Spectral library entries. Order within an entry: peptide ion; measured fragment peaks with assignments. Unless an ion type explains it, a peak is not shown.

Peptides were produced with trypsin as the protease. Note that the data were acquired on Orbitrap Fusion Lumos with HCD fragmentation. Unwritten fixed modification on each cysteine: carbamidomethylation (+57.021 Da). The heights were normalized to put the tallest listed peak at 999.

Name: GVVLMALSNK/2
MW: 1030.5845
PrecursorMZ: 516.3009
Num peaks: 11
129.103 999 a2
130.087 152 y1-NH3
147.113 323 y1
157.098 199 b2
256.167 287 b3
348.188 204 y3
461.277 119 y4
532.312 287 y5
663.351 544 y6
776.437 471 y7
875.502 221 y8
Confidence: confident

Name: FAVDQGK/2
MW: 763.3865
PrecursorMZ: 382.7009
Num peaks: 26
120.081 999 immonium F
129.103 71 y1-H2O
130.087 28 y1-NH3
143.118 42 int. AV-CO
147.113 44 y1
158.093 11 int. QG-CO
171.113 31 int. AV
186.088 13 int. QG
186.124 24 y2-H2O
187.108 17 y2-NH3
191.118 219 a2
204.135 131 y2
215.103 15 int. VD
219.113 74 b2
244.094 40 int. DQ
286.140 18 int. AVD
301.115 20 int. DQG
314.183 81 y3-H2O
315.167 161 y3-NH3
332.194 116 y3
343.162 20 int. VDQ
430.195 29 y4-NH3
447.221 162 y4
529.266 12 y5-NH3
546.290 150 y5
617.327 145 y6
Confidence: confident